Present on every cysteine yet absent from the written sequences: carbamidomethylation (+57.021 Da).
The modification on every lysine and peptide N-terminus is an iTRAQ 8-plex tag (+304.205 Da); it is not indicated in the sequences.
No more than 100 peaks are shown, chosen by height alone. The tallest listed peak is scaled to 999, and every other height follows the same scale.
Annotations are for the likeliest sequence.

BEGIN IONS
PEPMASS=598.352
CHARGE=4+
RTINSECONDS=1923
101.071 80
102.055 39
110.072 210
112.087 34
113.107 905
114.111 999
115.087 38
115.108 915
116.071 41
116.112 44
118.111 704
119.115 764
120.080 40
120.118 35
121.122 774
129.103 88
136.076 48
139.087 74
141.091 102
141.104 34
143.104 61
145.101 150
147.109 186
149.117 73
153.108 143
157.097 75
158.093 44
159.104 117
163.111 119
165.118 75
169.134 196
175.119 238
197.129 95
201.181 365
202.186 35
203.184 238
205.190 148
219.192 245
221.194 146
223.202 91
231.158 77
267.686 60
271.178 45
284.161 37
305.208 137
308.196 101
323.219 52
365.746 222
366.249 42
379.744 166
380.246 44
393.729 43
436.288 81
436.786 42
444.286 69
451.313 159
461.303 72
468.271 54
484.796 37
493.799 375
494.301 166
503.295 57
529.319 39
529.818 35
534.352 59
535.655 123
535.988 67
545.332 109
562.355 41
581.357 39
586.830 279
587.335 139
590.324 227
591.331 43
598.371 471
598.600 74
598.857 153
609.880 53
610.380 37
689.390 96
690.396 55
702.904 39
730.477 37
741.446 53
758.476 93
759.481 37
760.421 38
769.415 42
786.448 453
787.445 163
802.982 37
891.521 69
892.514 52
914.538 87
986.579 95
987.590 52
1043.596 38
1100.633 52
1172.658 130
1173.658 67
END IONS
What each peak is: y1 +R 175.119; y4 +SQL 503.295; y5 +S 590.324; y6 +V 689.390; y7 +P 786.448; y7++ 393.729; y8++ +K 609.880; y10++ +AD 702.904; y11++ +D 760.421; b1++ +R 231.158; b2 +T 562.355; b4 +PV 758.476; b4++ 379.744; b5++ +I 436.288; b6 +D 986.579; b6++ 493.799; b7++ +A 529.319; b8 +D 1172.658; b8++ 586.830; b9++ +K 802.982; b9+++ 535.655; y1-NH3 158.093; y2-NH3 271.178; y7-NH3 769.415; b2-NH3 545.332; b4-NH3 741.446; b6-H2O++ 484.796; b11-NH3++ 892.514; b14-NH3++ 1043.596; internal PVS 284.161; imm(Q) 101.071; imm(R-NH3) 112.087; tag reporter 113.107; tag reporter 114.111; tag reporter 115.108; tag reporter 116.112; tag reporter 118.111; tag reporter 119.115; tag reporter 120.118; tag reporter 121.122; b4++ isotope 380.246; b5++ isotope 436.786; b6++ isotope 494.301; b7++ isotope 529.818; b9+++ isotope 535.988; b8++ isotope 587.335; y5 isotope 591.331; y8++ isotope 610.380; y6 isotope 690.396; b4 isotope 759.481; y7 isotope 787.445; b6 isotope 987.590; b8 isotope 1173.658
Ranked matches: {"RTPVIDADKPVSSQLR": "99%"}
Molecular formula: C90[13C]14H180N30[15N]2O31; Calculated monoisotopic mass: 2389.3903 Da; Stretches of unproven order: P3-V4, S13-L15

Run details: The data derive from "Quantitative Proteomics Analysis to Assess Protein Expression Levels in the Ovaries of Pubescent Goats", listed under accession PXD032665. The sample under study is from Capra hircus. Recorded for this sample: strain: Anhui white goat; material: ovary; itraq mix: prepubertal and pubertal ovaries. Digested with trypsin. For these measurements the instrument was Q Exactive HF.